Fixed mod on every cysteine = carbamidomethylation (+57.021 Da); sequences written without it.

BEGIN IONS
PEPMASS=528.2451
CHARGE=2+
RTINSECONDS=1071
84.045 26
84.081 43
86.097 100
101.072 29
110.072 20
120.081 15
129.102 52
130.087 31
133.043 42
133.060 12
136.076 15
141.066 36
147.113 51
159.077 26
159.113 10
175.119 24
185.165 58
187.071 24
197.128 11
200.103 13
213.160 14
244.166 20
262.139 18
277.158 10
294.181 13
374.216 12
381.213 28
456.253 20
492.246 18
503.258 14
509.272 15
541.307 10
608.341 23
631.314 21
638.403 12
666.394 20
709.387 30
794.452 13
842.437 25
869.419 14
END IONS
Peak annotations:
147.113	y1 +K
294.181	y2 +F
381.213	y3 +S
509.272	y4 +Q
608.341	y5 +V
709.387	y6 +T
869.419	y7 +C
187.071	b2 +AD
129.102	y1-H2O
130.087	y1-NH3
277.158	y2-NH3
492.246	y4-NH3
159.077	a2
84.045	imm Q-NH3
84.081	imm K-NH3
101.072	imm Q
120.081	imm F
133.043	imm C(cam)
Leading candidate: ADCTVQSFK 99%
Calculated mass: 1054.4753 Da | Matched intensity: 50% | Backbone bonds with an ion: 7 of 8 | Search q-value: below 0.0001 | Source protein: Protein FAM98A (EmuJ_000433700, A0A068Y4J4) | Taxon: Echinococcus multilocularis

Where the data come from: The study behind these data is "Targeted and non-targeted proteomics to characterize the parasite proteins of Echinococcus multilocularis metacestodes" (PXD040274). The sample derives from Echinococcus multilocularis. Experimental condition: material: metacestode vesicle tissue; method: nanoLC C18, Q Exactive, data-dependent label-free. Proteins were digested with trypsin. How were the ions fragmented? By HCD.